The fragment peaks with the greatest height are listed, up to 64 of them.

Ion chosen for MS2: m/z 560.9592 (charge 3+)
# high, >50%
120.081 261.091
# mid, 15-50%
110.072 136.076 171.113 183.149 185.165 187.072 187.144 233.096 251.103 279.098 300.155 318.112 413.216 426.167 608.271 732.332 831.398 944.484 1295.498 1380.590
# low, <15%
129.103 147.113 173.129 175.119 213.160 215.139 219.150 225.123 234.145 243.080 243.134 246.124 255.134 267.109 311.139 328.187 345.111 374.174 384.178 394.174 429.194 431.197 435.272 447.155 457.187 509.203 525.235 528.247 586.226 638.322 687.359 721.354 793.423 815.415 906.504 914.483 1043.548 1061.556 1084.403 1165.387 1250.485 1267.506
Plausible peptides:
1) LVDYFVIVGFDHEK | 0.99
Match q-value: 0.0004
Fragment assignments: 147.113 = y1 | 413.216 = y3 | 528.247 = y4 | 732.332 = y6 | 831.398 = y7 | 944.484 = y8 | 1043.548 = y9 | 213.160 = b2 | 328.187 = b3 | 638.322 = b5 | 129.103 = y1-H2O | 185.165 = a2 | 426.167 = int DYF | 457.187 = int GFDH | 525.235 = int VDYF | 110.072 = imm. H | 120.081 = imm. F | 136.076 = imm. Y

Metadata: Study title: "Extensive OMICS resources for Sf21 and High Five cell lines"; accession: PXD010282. Organisms in this study: Spodoptera frugiperda and Trichoplusia ni. Conditions of this sample: strain: Sf21; material: cells; extract: tryptic peptides, high pH reversed-phase prefractionated; method: MaxQuant Andromeda peak list, HCD FTMS. Peptides were produced with trypsin as the protease. Where isotope peaks gave a fragment's charge, it was converted to its singly charged m/z.